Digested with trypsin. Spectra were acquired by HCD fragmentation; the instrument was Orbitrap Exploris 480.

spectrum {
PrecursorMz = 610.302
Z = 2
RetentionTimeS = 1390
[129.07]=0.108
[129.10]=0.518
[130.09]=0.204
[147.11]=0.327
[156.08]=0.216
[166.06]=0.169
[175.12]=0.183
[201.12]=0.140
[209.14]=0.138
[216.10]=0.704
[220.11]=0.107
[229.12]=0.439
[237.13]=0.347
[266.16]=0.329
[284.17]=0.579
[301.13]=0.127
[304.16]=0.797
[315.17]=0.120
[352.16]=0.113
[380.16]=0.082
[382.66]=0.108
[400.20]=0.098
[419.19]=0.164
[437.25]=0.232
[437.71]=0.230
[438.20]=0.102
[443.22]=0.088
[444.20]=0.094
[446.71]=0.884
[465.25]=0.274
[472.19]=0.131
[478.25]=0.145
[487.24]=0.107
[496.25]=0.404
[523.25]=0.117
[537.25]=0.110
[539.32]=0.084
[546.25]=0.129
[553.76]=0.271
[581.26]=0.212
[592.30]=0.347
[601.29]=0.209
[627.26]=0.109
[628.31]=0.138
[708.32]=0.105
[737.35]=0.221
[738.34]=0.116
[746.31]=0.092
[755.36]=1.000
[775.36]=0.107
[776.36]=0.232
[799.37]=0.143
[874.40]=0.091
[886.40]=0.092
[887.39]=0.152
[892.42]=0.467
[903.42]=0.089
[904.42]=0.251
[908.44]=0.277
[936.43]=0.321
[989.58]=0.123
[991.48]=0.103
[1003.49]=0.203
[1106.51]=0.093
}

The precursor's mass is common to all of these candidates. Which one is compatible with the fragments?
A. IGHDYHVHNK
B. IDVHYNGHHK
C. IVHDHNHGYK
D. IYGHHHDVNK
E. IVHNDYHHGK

B: IDVHYNGHHK.

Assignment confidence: 0.99
Explained peaks: {"129.10": "y1-18", "130.09": "y1-17", "147.11": "y1", "201.12": "a2", "209.14": "internal-VH-28", "229.12": "b2", "237.13": "internal-VH", "266.16": "y2-18", "284.17": "y2", "301.13": "internal-HY", "352.16": "internal-DVH", "400.20": "internal-VHY", "437.25": "a4", "438.20": "y7-17^2+", "446.71": "y7^2+", "465.25": "b4", "472.19": "internal-HYNG", "478.25": "y4", "496.25": "y8^2+", "537.25": "b9^2+", "553.76": "y9^2+", "592.30": "y5", "601.29": "parent-18^2+", "628.31": "b5", "755.36": "y6", "799.37": "b7", "892.42": "y7", "908.44": "a8", "936.43": "b8", "991.48": "y8", "1106.51": "y9"}